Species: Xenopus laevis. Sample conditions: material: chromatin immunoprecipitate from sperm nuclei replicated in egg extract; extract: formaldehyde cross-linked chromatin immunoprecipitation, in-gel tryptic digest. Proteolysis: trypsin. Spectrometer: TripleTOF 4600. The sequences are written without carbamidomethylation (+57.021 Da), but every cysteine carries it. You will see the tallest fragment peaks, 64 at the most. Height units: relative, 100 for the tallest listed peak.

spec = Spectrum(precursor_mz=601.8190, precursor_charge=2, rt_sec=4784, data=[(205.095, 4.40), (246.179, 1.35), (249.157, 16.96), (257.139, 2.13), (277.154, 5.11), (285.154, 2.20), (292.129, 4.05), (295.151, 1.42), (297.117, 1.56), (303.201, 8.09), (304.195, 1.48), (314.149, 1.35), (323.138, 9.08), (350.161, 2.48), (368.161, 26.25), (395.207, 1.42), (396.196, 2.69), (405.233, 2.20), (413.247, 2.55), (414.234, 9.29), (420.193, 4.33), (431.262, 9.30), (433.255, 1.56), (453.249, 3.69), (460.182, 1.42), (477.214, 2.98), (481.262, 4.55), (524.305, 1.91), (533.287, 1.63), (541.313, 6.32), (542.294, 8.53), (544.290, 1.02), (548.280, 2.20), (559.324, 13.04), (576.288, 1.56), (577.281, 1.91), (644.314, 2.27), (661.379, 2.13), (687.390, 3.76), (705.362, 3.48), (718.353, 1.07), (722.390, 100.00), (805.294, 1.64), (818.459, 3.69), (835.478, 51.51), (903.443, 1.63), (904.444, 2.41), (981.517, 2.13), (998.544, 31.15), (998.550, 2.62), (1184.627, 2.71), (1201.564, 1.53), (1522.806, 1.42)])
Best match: GFYIYQQGVK, confident
Elemental formula: C58H83N13O15; Error: +8.5 ppm; Matched intensity: 75%; Bonds covered: 7 of 9; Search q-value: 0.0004; Residues the ladder does not order: G1-F2, V9-K10
Fragment matches: 246.179 = y2, 303.201 = y3, 431.262 = y4, 559.324 = y5, 722.390 = y6, 835.478 = y7, 998.544 = y8, 205.095 = b2, 368.161 = b3, 644.314 = b5, 414.234 = y4-NH3, 542.294 = y5-NH3, 705.362 = y6-NH3, 818.459 = y7-NH3, 981.517 = y8-NH3, 277.154 = internal-YI, 292.129 = internal-YQ, 314.149 = internal-QQG, 420.193 = internal-YQQ, 477.214 = internal-YQQG